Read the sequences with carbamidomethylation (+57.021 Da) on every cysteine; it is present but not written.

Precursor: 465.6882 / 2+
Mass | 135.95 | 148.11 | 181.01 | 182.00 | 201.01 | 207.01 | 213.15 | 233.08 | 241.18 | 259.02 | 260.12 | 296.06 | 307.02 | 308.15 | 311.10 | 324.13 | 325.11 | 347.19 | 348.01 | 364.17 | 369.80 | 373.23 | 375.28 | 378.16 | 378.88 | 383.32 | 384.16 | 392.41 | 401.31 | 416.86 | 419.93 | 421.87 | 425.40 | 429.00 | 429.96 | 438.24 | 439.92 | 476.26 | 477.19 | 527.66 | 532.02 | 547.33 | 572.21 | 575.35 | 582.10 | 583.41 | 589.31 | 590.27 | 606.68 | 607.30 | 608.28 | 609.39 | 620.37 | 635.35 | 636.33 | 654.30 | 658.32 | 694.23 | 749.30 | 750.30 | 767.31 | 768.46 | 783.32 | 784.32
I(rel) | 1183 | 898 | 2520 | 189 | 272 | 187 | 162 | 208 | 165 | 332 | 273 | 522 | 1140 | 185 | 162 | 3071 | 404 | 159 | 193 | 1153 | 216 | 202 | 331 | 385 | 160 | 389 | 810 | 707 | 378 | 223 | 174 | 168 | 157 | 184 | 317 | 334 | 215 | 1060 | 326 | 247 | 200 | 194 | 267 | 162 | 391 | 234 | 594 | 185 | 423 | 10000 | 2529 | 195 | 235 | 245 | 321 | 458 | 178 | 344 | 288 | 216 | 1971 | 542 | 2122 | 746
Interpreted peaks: y5 (607.30), b2 (324.13), y5 isotope (608.28), b6 (783.32), y6 (767.31), y4 (476.26), y1 (148.11), y6^2 (384.16), b6 isotope (784.32), y5-18 (589.31), y6 isotope (768.46), a2 (296.06), b5 (654.30), y2-18 (259.02), y4 isotope (477.19), b5-18 (636.33), y6-18 (749.30)
What it could be:
1. YCMKAEE (prob. 0.99)
Formula: C38H59N9O14S2
Calculated mass: 929.3623 Da
Matched intensity: 61%
Backbone bonds with an ion: 5 of 6
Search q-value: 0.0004
Source protein: Alcohol dehydrogenase (adh1, P00332)

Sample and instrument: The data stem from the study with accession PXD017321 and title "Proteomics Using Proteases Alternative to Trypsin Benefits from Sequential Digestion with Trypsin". Sample source (organism): Schizosaccharomyces pombe OY26. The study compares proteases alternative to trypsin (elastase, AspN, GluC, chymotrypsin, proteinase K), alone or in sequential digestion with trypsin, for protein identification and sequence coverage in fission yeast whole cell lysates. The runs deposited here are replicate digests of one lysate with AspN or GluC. Sample conditions: strain: oy26; material: whole cell lysate; extract: in-gel digest with GluC. Protein digestion was performed with Glu-C. Fragmentation: CID; instrument: LTQ Orbitrap Elite. Fragment tolerance: 0.5 m/z.